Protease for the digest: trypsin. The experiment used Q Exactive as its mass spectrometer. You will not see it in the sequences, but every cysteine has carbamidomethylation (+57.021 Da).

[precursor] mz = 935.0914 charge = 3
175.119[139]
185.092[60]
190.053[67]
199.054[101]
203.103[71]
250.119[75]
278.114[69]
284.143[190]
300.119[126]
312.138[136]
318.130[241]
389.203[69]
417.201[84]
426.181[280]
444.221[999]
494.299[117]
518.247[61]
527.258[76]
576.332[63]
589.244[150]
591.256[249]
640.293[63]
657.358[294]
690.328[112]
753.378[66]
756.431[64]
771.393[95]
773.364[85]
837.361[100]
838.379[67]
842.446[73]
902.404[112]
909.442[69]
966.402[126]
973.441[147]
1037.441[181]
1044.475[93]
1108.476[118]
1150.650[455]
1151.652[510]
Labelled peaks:
mz,ion
175.119,y1
185.092,b2-H2O
203.103,b2
300.119,b3-H2O
318.130,b3
389.203,a4
417.201,b4
444.221,y4
518.247,b5
771.393,b8-H2O
Match: TTDVTGTIAQFTSDDGSTAEMVMPGDR
Estimated confidence: weak, 60%
Other candidates: something unlisted [weak, 40%]